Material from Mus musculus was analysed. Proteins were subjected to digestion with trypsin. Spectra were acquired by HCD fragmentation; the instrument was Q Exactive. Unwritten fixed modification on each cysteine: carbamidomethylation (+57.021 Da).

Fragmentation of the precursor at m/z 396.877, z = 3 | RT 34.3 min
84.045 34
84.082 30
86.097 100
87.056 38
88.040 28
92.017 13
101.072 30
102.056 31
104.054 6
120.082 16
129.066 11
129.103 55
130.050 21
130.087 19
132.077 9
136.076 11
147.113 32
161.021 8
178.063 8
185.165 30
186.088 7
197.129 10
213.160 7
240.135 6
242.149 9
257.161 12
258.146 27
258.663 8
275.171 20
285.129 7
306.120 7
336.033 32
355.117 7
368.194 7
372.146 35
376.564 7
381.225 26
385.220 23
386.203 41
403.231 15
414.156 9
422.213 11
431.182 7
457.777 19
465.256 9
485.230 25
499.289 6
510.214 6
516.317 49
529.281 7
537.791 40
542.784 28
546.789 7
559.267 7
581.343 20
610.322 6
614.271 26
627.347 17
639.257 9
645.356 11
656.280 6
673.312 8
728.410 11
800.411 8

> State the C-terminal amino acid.
That is lysine (K).

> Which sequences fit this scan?
NCRLELQQK - high, 99%

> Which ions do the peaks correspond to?
84.045 [Imm-E-H2O], 84.082 [Imm-K-NH3], 86.097 [Imm-L/I], 87.056 [a1], 101.072 [Imm-Q], 102.056 [Imm-E], 129.103 [y1-H2O], 130.087 [y1-NH3], 147.113 [y1], 242.149 [int(LQ)], 257.161 [y2-H2O], 258.146 [y2-NH3], 258.663 [y4 2+], 275.171 [y2], 385.220 [y3-H2O], 386.203 [y3-NH3], 403.231 [y3], 414.156 [b3-NH3], 431.182 [b3], 457.777 [y7 2+], 499.289 [y4-NH3], 516.317 [y4], 529.281 [y8-NH3 2+], 537.791 [y8 2+], 559.267 [int(CRLE)], 627.347 [y5-H2O], 645.356 [y5], 656.280 [b5-NH3], 673.312 [b5]

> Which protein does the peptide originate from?
Carbonyl reductase [NADPH] 1 (Cbr1, P48758), residues 149 to 157.

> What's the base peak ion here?
m/z: 86.097 | Ion: Imm-L/I | Description: the immonium ion of leucine or isoleucine

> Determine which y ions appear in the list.
y1, y2, y3, y4, y5, y7 and y8.

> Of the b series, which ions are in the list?
b3 and b5.